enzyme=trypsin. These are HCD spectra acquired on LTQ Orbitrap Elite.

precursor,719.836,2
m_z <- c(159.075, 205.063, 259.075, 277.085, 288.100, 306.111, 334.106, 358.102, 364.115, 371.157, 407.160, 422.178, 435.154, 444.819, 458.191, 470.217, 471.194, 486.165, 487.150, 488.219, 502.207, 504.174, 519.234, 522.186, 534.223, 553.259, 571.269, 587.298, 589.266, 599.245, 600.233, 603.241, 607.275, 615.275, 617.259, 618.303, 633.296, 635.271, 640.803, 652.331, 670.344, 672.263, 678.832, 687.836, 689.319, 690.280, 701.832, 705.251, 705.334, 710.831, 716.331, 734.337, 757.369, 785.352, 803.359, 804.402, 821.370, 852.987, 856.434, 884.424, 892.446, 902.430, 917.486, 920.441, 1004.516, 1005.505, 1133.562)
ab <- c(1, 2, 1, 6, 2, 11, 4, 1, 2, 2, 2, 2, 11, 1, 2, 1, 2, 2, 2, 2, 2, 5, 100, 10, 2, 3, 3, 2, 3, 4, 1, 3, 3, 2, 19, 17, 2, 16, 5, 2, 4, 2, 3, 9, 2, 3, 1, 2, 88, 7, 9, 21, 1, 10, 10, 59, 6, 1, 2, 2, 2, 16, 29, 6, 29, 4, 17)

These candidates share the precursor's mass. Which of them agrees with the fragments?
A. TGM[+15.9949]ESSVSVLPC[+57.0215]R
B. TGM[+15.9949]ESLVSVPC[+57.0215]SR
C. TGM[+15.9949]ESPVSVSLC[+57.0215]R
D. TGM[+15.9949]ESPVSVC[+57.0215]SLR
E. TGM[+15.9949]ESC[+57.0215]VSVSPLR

B, which is TGM[+15.9949]ESLVSVPC[+57.0215]SR. Counting the matched b and y ions gives 8 for A, 17 for B, 8 for C, 8 for D and 8 for E.

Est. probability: 99%
What each peak is:
159.075 b2
205.063 int(GM[+15.9949])
259.075 int(M[+15.9949]E-18)
277.085 int(M[+15.9949]E)
288.100 b3-18
306.111 b3
334.106 int(GM[+15.9949]E)
364.115 int(M[+15.9949]ES)
371.157 b4-64
407.160 a4
422.178 y3
435.154 b4
458.191 b5-64
502.207 y4-17
504.174 b5-18
519.234 y4
522.186 b5
571.269 b6-64
607.275 a6
617.259 b6-18
618.303 y5
635.271 b6
640.803 y11(2+)
670.344 b7-64
687.836 precursor-64(2+)
705.334 y6
710.831 precursor-18(2+)
716.331 b7-18
734.337 b7
757.369 b8-64
803.359 b8-18
804.402 y7
821.370 b8
892.446 a9
902.430 b9-18
917.486 y8
920.441 b9
1004.516 y9
1133.562 y10